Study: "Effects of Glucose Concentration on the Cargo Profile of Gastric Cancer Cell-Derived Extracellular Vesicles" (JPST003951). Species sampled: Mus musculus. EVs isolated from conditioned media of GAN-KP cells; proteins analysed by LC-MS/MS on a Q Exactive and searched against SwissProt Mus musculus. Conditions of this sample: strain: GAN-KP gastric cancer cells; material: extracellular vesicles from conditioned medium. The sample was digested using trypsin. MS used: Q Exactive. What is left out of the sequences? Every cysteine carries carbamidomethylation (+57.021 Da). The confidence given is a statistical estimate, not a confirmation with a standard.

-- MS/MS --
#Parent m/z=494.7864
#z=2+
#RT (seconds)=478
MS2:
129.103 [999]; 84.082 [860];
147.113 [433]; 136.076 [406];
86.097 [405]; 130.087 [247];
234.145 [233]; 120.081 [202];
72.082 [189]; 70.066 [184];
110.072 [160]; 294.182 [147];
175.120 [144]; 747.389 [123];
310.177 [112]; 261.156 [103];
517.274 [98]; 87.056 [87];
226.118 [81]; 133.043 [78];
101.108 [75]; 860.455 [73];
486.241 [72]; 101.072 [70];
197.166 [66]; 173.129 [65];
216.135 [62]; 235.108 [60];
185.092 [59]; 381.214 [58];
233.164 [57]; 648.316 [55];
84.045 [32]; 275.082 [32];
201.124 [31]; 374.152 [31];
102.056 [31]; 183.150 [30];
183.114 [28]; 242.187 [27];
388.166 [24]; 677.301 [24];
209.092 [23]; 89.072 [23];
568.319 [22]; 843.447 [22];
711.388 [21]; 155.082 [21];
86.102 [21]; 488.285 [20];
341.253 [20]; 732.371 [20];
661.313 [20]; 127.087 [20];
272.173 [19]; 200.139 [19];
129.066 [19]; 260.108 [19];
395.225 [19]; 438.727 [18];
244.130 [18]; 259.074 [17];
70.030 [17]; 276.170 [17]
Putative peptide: KLVCNINK
Probability: 99%
Other contenders: none found
Intensity explained: 57%
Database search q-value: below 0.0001
Taxon: Mus musculus
Precursor neutral mass: 987.558 Da
Ions assigned:
147.113 → y1
261.156 → y2
488.285 → y4
648.316 → y5
747.389 → y6
242.187 → b2
341.253 → b3
129.103 → y1-H2O
130.087 → y1-NH3
244.130 → y2-NH3
843.447 → y7-NH3
711.388 → b6-NH3
101.108 → a1
374.152 → int(VCN)
388.166 → int(CNI)
72.082 → imm(V)
84.082 → imm(K-NH3)
86.097 → imm(L/I)
87.056 → imm(N)
133.043 → imm(C(cam))